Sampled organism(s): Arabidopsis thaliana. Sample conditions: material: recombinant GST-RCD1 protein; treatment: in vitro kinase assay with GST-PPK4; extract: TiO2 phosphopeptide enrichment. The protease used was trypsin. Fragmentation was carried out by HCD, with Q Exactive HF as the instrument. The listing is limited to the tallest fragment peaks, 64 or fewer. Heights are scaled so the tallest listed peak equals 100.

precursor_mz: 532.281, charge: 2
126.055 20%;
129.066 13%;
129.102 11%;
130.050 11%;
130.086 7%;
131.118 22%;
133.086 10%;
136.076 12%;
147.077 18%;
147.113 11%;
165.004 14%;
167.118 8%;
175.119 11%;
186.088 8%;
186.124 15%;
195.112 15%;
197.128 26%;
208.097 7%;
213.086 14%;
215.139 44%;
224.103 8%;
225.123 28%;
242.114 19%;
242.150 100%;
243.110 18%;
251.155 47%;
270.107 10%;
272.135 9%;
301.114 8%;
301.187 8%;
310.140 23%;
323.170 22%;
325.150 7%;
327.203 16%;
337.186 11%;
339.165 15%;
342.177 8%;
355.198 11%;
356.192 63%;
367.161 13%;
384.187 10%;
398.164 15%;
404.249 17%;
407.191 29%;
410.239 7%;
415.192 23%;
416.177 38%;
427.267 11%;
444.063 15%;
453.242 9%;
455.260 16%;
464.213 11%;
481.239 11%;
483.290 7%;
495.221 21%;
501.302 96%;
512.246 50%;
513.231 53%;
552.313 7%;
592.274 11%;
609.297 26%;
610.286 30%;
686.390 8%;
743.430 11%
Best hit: LQNVPPPNGQ - confident, 99%
Modifications: none
Chemical formula: C46H74N14O15
Backbone bonds with an ion: 6 of 9
Termini: one end was not made by the enzyme
Stretches of unproven order: L1-Q2, P7-G9
Matched peaks:
126.055 20% <?>;
129.066 13% <y1-H2O>;
129.102 11% <?>;
130.050 11% <y1-NH3>;
130.086 7% <?>;
131.118 22% <?>;
133.086 10% <?>;
136.076 12% <?>;
147.077 18% <y1>;
147.113 11% <?>;
165.004 14% <?>;
167.118 8% <?>;
175.119 11% <?>;
186.088 8% <y2-H2O>;
186.124 15% <?>;
195.112 15% <?>;
197.128 26% <?>;
208.097 7% <?>;
213.086 14% <?>;
215.139 44% <?>;
224.103 8% <?>;
225.123 28% <b2-NH3>;
242.114 19% <?>;
242.150 100% <b2>;
243.110 18% <?>;
251.155 47% <?>;
270.107 10% <?>;
272.135 9% <?>;
301.114 8% <y3-NH3>;
301.187 8% <?>;
310.140 23% <?>;
323.170 22% <?>;
325.150 7% <?>;
327.203 16% <?>;
337.186 11% <?>;
339.165 15% <b3-NH3>;
342.177 8% <int QNV>;
355.198 11% <?>;
356.192 63% <b3>;
367.161 13% <?>;
384.187 10% <?>;
398.164 15% <y4-NH3>;
404.249 17% <?>;
407.191 29% <?>;
410.239 7% <?>;
415.192 23% <y4>;
416.177 38% <?>;
427.267 11% <a4>;
444.063 15% <?>;
453.242 9% <?>;
455.260 16% <b4>;
464.213 11% <?>;
481.239 11% <?>;
483.290 7% <?>;
495.221 21% <y5-NH3>;
501.302 96% <?>;
512.246 50% <y5>;
513.231 53% <?>;
552.313 7% <b5>;
592.274 11% <y6-NH3>;
609.297 26% <y6>;
610.286 30% <?>;
686.390 8% <?>;
743.430 11% <?>